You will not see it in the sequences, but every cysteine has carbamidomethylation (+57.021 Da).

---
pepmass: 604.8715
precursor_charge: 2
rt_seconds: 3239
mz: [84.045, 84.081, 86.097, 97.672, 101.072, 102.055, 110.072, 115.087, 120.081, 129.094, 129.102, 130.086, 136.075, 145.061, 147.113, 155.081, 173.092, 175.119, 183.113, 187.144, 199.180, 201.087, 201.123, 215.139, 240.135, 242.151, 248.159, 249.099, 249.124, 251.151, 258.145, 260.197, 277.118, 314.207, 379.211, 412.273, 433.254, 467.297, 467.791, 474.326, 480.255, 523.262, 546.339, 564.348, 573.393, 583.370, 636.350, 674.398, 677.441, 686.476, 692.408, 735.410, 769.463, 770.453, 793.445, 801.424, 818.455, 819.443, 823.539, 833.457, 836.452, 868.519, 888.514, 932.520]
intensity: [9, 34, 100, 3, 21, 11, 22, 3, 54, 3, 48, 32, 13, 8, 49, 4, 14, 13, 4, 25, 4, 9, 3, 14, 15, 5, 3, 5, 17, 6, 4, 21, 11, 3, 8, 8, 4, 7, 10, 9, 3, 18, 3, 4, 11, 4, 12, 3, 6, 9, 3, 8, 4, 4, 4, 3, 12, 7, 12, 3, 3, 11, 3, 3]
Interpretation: (carb)-TLQHIVTLLK
Assignment confidence: 99%
Modified residues: carbamylation on the N-terminus; Calculated mass: 1207.7289 Da; Intensity explained: 71%; Backbone bonds with an ion: 9 of 9; Taxon: Homo sapiens; Measured neutral mass: 1207.728 Da
Peaks accounted for:
- 147.11: y1+
- 260.20: y2+
- 474.33: y4+
- 573.39: y5+
- 686.48: y6+
- 823.54: y7+
- 412.27: y7++
- 145.06: b1+
- 258.15: b2+
- 523.26: b4+
- 636.35: b5+
- 735.41: b6+
- 836.45: b7+
- 129.10: y1-H2O+
- 130.09: y1-NH3+
- 467.30: y8-H2O++
- 467.79: y8-NH3++
- 240.14: b2-H2O+
- 818.46: b7-H2O+
- 819.44: b7-NH3+
- 932.52: b8-NH3+
- 183.11: internal VT-H2O
- 187.14: internal TL-CO
- 201.12: internal VT
- 215.14: internal TL
- 242.15: internal LQ
- 251.15: internal HI
- 314.21: internal IVT
- 379.21: internal LQH
- 84.05: imm Q-NH3
- 84.08: imm K-NH3
- 86.10: imm L/I
- 101.07: imm Q
- 110.07: imm H

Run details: Sample: Homo sapiens. Experimental condition: material: lung tissue; clinical group: lung squamous cell carcinoma tumor; method: label-free LC-MS/MS, Q Exactive, basic reversed-phase fractionation; fraction: bRPLC fraction 06. Protein cleavage by trypsin. Fragmentation was carried out by HCD.